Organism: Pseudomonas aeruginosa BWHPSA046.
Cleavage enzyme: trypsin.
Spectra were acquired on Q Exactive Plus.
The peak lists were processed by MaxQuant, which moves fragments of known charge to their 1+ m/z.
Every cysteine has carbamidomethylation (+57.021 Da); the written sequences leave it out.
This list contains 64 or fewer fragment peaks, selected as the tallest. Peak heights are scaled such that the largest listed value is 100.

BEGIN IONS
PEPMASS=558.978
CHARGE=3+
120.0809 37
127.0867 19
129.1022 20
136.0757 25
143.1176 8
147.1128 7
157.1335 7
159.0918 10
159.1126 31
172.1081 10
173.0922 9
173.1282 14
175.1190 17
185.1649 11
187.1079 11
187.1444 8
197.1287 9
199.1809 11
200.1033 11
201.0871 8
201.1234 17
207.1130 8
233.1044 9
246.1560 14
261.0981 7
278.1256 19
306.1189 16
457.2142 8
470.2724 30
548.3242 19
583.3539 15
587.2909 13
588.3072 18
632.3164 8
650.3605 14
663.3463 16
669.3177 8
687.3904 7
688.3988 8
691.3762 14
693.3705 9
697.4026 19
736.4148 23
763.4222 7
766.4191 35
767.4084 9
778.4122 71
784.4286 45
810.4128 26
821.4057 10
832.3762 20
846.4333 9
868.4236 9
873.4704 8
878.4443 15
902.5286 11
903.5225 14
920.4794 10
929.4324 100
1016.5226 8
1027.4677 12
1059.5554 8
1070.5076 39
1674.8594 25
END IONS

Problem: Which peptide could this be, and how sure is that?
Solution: RAIEINSISGLCLTK
How sure: firm, 99%

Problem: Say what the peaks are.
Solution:
147.1128: y1
691.3762: y6
778.4122: y7
470.2724: b4
583.3539: b5
697.4026: b6
784.4286: b7
129.1022: y1-H2O
766.4191: b7-H2O
767.4084: b7-NH3

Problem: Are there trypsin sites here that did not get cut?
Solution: Yes; the enzyme missed 1, after R1.

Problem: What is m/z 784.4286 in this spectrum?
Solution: mz=784.4286; ion=b7; description=the first 7 residues (RAIEINS), charge 1+

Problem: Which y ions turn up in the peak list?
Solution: y1, y6 and y7.